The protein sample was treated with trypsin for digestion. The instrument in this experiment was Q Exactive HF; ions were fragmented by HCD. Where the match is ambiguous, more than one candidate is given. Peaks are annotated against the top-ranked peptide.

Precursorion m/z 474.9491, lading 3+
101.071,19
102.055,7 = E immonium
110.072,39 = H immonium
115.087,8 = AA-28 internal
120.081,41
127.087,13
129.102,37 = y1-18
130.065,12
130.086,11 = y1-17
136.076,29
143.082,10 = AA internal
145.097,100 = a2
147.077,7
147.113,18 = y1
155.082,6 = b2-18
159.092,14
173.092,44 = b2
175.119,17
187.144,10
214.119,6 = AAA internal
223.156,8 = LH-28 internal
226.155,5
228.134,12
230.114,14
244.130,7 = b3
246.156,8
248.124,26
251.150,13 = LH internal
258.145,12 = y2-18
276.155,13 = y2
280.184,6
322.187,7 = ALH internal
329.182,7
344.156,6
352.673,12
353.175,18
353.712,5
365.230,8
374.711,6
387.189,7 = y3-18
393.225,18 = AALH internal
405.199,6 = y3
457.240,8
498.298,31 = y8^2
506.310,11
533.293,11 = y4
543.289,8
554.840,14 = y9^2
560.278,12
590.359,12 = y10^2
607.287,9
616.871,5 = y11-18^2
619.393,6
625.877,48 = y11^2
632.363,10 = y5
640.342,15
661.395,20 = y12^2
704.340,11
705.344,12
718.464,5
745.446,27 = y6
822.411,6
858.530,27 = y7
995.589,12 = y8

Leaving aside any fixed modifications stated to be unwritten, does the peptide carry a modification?
No, none.

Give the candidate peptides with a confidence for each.
#1 TAAALHILVKEEK	0.99